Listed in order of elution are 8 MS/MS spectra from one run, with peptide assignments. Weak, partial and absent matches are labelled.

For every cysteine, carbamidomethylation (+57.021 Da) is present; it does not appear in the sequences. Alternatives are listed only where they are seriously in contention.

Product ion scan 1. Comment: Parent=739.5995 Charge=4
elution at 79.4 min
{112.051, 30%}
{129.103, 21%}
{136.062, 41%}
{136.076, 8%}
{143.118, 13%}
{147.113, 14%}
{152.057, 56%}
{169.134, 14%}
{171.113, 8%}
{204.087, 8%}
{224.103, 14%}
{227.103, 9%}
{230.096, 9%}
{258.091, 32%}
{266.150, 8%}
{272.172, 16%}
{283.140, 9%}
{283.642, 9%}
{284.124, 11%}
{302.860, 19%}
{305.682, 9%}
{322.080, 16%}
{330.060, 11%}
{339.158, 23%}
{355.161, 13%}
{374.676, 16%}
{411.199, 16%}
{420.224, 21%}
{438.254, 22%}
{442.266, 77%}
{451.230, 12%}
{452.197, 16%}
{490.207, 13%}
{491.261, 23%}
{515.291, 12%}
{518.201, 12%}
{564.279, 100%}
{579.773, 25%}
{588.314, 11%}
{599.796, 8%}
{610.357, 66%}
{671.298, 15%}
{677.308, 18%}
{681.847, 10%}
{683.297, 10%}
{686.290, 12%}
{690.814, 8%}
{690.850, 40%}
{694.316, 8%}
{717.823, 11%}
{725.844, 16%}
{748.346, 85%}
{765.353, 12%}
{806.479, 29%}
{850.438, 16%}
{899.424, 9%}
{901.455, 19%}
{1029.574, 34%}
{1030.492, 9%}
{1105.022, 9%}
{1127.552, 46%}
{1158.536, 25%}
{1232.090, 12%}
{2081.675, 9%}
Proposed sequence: PCPPPQAPANQPEGASSAAPGS[+79.9663]PVPAPPTK
Assignment confidence: probable, 90%
Close rivals: none close
Modifications: phosphorylation on S22; Elemental formula: C125H196N35O44PS; Calculated mass: 2954.3634 Da; Error: +1.9 ppm; Explained intensity: 60%; Species: Homo sapiens; Measured neutral mass: 2954.369 Da
Peak identities: y1 147.113; y4 442.266; y6 610.357; y6^2+ 305.682; y8 806.479; y11 1127.552; y11^2+ 564.279; y12^2+ 599.796; y19^2+ 899.424; b2 258.091; b4 452.197; b6 677.308; b7 748.346; b11 1158.536; y1-H2O 129.103; y9-H3PO4^2+ 438.254; y11-H3PO4 1029.574; y11-H3PO4^2+ 515.291; y19-H3PO4^2+ 850.438; a2 230.096; PE internal 227.103; PAP internal 266.150; PAN internal 283.140; PEG internal 284.124; PGS[+79.9663] internal 322.080; QPE internal 355.161; PANQ internal 411.199; PPPQ internal 420.224; PPPQA internal 491.261; PGS[+79.9663]PV internal 518.201; PPPQAP internal 588.314

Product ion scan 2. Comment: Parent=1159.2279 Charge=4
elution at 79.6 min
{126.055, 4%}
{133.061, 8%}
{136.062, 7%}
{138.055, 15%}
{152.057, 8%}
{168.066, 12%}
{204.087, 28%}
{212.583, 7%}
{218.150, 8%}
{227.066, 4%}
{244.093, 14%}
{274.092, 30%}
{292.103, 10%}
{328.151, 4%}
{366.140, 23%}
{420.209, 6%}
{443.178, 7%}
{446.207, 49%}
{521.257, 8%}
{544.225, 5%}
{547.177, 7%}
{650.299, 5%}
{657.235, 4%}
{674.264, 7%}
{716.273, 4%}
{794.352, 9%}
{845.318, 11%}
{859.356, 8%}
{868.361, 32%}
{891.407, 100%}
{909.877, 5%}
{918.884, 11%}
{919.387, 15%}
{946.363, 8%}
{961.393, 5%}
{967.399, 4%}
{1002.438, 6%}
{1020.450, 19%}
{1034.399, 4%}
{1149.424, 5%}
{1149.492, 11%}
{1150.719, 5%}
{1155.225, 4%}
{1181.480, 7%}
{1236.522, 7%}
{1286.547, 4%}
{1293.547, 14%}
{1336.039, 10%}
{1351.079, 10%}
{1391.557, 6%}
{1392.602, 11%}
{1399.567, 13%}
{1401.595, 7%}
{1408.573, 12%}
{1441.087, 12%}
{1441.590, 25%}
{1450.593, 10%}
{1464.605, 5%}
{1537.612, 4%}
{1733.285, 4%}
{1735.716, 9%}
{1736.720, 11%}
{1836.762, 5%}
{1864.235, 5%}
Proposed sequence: no peptide assigned
Measured neutral mass: 4632.882 Da

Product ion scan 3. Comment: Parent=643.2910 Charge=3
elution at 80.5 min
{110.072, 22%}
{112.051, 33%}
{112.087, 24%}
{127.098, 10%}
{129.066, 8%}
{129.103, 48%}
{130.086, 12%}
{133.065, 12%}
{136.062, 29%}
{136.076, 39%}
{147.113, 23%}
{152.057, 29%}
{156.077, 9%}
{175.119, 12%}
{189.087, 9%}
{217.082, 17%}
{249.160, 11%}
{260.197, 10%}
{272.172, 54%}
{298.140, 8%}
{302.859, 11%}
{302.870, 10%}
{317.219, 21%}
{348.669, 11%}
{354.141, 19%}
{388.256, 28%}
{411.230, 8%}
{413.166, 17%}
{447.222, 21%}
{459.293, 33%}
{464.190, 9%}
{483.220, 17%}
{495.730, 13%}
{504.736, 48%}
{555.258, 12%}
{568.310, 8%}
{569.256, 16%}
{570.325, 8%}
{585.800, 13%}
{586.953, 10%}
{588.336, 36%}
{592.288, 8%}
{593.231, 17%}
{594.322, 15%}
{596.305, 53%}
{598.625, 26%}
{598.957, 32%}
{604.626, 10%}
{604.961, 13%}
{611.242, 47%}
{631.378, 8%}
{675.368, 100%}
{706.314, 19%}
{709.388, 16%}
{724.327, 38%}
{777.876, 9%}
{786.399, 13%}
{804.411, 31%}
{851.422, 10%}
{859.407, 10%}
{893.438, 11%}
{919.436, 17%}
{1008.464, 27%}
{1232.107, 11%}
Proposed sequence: EGGKELLS[+79.9663]N[+0.9840]DESEAAGLK
Assignment confidence: probable, 85%
Close rivals: EGGKELLS[+79.9663]NDESEAAGLK picked at isotope +1 (unlikely, 5%)
Modifications: phosphorylation on S8 and deamidation on N9; Elemental formula: C76H127N20O36P; Calculated mass: 1926.8459 Da; Error: +2.7 ppm; Explained intensity: 35%; Species: Homo sapiens; Measured neutral mass: 1926.851 Da
Peak identities (best match): y1 147.113; y2 260.197; y3 317.219; y4 388.256; y5 459.293; y6 588.336; y7 675.368; y8 804.411; y9 919.436; y1-H2O 129.103; y1-NH3 130.086; y6-H2O 570.325; y8-H2O 786.399; b5-H2O 483.220; b6-H2O 596.305; b7-H2O 709.388

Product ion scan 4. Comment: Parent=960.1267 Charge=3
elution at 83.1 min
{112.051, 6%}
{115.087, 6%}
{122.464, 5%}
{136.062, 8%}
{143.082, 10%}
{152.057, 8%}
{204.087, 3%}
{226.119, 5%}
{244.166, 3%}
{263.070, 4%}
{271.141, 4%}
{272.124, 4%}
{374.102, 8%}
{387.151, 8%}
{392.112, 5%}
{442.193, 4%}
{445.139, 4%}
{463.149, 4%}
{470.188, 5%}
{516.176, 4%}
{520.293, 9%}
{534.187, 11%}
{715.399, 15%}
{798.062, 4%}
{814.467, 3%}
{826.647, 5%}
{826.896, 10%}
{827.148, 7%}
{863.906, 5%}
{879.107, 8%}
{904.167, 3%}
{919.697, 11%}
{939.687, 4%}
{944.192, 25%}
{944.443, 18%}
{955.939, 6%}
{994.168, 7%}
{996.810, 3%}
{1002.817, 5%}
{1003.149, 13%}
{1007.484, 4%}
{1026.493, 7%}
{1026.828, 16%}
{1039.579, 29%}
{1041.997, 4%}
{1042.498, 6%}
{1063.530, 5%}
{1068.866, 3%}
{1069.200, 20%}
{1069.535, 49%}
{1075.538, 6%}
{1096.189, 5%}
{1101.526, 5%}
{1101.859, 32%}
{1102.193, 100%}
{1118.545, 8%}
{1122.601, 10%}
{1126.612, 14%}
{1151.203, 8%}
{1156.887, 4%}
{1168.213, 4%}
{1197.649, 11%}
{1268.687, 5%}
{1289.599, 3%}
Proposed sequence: GAS[+79.9663]PNRSTSVSSQAAQ[+0.9840]AASPQVPATTTPK
Assignment confidence: unlikely, 20%
Close rivals: GAS[+79.9663]PNRSTSVSSQAAQAASPQVPATTTPK picked at isotope +1 (unlikely, 20%); GAS[+79.9663]PNRSTSVSSQ[+0.9840]AAQAASPQVPATTTPK (unlikely, 15%); GAS[+79.9663]PN[+0.9840]RSTSVSSQAAQAASPQVPATTTPK (unlikely, 10%)
Measured neutral mass: 2877.358 Da
Peak identities (best match): y2 244.166; y7 715.399; y8 814.467; y10 1039.579; y10^2+ 520.293; y11 1126.612; y12 1197.649; y13 1268.687; b11-H3PO4 1026.493

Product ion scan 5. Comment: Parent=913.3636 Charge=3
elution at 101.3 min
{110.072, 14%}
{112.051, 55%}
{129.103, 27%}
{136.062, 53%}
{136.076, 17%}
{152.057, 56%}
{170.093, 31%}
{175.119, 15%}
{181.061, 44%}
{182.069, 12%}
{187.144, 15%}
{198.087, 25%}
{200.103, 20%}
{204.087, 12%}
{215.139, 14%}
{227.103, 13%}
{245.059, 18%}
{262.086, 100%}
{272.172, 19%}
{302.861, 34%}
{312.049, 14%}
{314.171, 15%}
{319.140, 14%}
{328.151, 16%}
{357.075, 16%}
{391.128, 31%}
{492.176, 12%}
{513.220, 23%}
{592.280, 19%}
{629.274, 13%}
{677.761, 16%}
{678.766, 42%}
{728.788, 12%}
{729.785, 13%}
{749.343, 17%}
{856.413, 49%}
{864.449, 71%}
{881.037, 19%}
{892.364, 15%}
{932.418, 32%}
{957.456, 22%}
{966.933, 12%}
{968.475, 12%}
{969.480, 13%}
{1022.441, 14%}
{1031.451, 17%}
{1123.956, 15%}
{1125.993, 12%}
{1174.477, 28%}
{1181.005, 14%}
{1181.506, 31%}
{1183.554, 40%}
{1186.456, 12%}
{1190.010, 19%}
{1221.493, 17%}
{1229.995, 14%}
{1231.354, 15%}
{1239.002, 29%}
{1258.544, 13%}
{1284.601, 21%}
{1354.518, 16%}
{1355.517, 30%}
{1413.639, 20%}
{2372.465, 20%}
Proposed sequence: NM[+15.9949]ETSES[+79.9663]PESHETPETPFVGHWN
Assignment confidence: confident, 98%
Close rivals: none close
Modifications: oxidation on M2 and phosphorylation on S7; Elemental formula: C113H161N30O46PS; Calculated mass: 2737.0640 Da; Error: +1.8 ppm; Explained intensity: 39%; Species: Homo sapiens; Measured neutral mass: 2737.069 Da
Peak identities: y2 319.140; y4 513.220; y7 856.413; y8 957.456; y10 1183.554; y10^2+ 592.280; y11 1284.601; y12 1413.639; y16^2+ 932.418; y19^2+ 1123.956; y20^2+ 1174.477; y21^2+ 1239.002; b2 262.086; b3 391.128; b4 492.176; y17-H3PO4^2+ 966.933; y18-H3PO4^2+ 1031.451; y21-H3PO4^2+ 1190.010; y21-H2O^2+ 1229.995; b2-CH4SO 198.087; b2-NH3 245.059; ETP internal 328.151; immonium H 110.072

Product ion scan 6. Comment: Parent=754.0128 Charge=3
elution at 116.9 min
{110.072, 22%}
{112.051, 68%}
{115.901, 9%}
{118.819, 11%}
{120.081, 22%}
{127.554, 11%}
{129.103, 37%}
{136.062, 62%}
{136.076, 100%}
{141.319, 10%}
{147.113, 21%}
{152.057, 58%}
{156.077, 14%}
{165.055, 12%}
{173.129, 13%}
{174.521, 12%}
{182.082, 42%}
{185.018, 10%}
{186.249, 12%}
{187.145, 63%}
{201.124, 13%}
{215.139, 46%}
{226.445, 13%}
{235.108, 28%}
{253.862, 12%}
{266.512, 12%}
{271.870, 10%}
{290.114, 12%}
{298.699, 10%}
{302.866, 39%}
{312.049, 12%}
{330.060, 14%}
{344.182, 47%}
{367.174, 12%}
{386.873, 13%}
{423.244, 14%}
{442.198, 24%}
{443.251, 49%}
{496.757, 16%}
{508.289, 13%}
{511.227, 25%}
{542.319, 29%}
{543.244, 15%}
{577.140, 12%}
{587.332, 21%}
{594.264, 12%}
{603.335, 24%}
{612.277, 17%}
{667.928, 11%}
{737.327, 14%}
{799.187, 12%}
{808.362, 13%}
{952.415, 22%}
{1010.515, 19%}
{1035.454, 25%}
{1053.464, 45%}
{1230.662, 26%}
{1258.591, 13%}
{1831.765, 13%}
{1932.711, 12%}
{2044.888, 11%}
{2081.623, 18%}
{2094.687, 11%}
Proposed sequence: TLEVVS[+79.9663]PSQSVTGSAGHTPYY
Assignment confidence: possible, 60%
Close rivals: TLEVVSPS[+79.9663]QSVTGSAGHTPYY (unlikely, 25%); TLEVVSPSQS[+79.9663]VTGSAGHTPYY (unlikely, 10%)
Species: Homo sapiens; Measured neutral mass: 2259.017 Da
Peak identities (best match): y1 182.082; y3 442.198; y4 543.244; y6 737.327; y7 808.362; y9 952.415; y10 1053.464; b2 215.139; b3 344.182; b4 443.251; b5 542.319; y10-H2O 1035.454; b10-H3PO4 1010.515; a2 187.145; AGHT internal 367.174; immonium H 110.072; immonium Y 136.076

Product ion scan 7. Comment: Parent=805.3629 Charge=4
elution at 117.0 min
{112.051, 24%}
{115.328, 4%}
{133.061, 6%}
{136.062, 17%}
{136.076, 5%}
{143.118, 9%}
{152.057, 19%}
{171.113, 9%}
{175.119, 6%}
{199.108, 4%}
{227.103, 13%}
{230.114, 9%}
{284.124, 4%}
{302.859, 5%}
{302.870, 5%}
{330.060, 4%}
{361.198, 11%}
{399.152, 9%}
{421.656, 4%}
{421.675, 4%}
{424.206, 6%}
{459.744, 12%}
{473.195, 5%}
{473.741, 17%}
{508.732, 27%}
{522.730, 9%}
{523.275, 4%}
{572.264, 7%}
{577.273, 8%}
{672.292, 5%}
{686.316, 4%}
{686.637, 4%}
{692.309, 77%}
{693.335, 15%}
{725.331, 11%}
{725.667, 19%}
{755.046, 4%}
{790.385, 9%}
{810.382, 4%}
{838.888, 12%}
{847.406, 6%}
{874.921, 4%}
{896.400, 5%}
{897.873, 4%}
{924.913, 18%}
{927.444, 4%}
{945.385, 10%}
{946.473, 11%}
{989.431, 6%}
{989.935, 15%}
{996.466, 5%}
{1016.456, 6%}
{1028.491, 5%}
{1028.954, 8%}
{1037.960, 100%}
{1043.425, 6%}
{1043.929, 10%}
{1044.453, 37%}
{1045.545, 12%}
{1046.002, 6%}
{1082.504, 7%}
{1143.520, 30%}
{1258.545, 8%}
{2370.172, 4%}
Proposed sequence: AALSHSGS[+79.9663]PGVVPEGN[+0.9840]GTFLDDTHNVSEWR picked at isotope +1
Assignment confidence: probable, 90%
Close rivals: none close
Modifications: phosphorylation on S8 and deamidation on N16; Elemental formula: C135H202N39O51P; Calculated mass: 3216.4150 Da; Explained intensity: 71%; Species: Homo sapiens; Measured neutral mass: 3217.422 Da (M+1 peak)
Peak identities: y1 175.119; y2 361.198; y4 577.273; y6 790.385; y7 927.444; y8 1028.491; y10 1258.545; y11^2+ 686.316; y13^2+ 810.382; y14^2+ 838.888; y15^2+ 896.400; y16^2+ 924.913; y17^2+ 989.431; y18^3+ 692.309; y19^3+ 725.331; b10 945.385; b10^2+ 473.195; b11 1044.453; b11^2+ 522.730; b12 1143.520; b12^2+ 572.264; b21^2+ 1037.960; b8-H3PO4 693.335; b10-H3PO4 847.406; b10-H3PO4^2+ 424.206; b11-H3PO4 946.473; b11-H3PO4^2+ 473.741; b12-H3PO4 1045.545; b12-H3PO4^2+ 523.275; b19-H3PO4^2+ 874.921; b21-H2O^2+ 1028.954; a11 1016.456; PE-CO internal 199.108; PE internal 227.103; PEG internal 284.124; PEGN[+0.9840] internal 399.152; y19^3+ isotope 725.667; y17^2+ isotope 989.935

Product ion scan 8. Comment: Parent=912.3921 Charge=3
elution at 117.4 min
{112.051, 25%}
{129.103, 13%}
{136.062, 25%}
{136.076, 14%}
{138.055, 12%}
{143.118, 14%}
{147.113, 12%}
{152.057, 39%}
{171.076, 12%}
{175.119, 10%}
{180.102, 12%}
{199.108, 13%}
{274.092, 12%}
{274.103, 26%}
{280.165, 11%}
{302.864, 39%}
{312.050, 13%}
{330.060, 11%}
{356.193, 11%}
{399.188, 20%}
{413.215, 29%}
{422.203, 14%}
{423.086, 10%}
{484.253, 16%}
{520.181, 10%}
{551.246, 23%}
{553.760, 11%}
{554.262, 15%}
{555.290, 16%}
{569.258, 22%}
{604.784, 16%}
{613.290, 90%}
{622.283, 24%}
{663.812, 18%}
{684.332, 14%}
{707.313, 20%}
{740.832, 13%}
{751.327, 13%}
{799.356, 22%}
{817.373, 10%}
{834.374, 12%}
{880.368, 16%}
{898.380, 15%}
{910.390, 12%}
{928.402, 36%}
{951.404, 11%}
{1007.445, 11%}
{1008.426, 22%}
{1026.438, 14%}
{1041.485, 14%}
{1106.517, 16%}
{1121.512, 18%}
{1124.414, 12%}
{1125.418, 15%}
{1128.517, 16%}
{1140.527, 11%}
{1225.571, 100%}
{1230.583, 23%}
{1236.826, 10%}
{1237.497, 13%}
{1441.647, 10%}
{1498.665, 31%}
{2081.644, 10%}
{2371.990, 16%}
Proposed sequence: ST[+79.9663]PTAEAEEAGIGDTPSLEDEAAGHVT
Assignment confidence: likely, 65%
Close rivals: S[+79.9663]TPTAEAEEAGIGDTPSLEDEAAGHVT (unlikely, 25%)
Species: Homo sapiens; Measured neutral mass: 2734.154 Da
Peak identities (best match): y3 356.193; y4 413.215; y5 484.253; y6 555.290; y7 684.332; y8 799.356; y9 928.402; y10 1041.485; y11 1128.517; y12 1225.571; y12^2+ 613.290; y13^2+ 663.812; y14 1441.647; y15 1498.665; b11 1124.414; b12 1237.497; y9-H2O 910.390; y15-H2O^2+ 740.832; b2-H3PO4 171.076; b5-H2O 520.181; b6-H3PO4 569.258; b9-H3PO4 898.380; b11-H3PO4 1026.438; PT internal 199.108; GDT internal 274.103; PTAE internal 399.188; b11 isotope 1125.418

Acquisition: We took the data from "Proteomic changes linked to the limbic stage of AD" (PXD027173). Sample: Homo sapiens. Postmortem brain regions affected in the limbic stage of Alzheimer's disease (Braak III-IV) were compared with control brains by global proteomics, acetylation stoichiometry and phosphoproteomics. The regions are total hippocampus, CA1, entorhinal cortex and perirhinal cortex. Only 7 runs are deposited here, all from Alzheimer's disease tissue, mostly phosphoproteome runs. Recorded for this sample: material: brain tissue, entorhinal cortex; clinical group: Alzheimer's disease (Braak stage III-IV); extract: Fe(III)-IMAC phosphopeptide enrichment. Digestion: trypsin. Fragmentation was carried out by HCD, with Q Exactive HF as the instrument.